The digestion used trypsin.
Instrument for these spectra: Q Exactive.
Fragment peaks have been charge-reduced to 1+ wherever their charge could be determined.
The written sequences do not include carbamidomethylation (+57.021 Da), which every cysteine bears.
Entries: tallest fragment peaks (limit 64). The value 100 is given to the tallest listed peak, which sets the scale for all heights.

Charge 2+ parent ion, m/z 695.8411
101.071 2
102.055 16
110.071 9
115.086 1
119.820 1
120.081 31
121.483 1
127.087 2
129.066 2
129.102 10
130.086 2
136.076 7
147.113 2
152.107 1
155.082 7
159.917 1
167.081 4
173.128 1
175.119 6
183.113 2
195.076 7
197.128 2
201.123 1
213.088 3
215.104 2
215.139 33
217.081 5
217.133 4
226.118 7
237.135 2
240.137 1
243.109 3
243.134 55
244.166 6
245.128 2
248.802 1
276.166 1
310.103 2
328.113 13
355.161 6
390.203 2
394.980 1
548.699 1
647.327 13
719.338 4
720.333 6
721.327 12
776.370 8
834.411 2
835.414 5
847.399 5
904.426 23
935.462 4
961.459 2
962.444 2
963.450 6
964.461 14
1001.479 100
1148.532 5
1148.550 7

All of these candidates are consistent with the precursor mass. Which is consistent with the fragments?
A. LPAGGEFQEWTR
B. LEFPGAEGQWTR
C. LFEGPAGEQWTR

Answer: B, LEFPGAEGQWTR. Matched b and y ions per candidate: 3 for A, 10 for B and 7 for C.

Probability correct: 99%
Labelled peaks: y9 (1001.479) | b2 (243.134) | a2 (215.139) | immonium F (120.081) | y8 (904.426) | immonium E (102.055) | y5 (647.327) | y6 (776.370) | PGA internal (226.118) | PG internal (155.082) | y10 (1148.550) | y1 (175.119) | PGAE internal (355.161) | y7 (847.399) | FP-CO internal (217.133) | b3 (390.203) | PG-CO internal (127.087) | FP internal (245.128) | GA internal (129.066) | immonium Q (101.071) | y2 (276.166)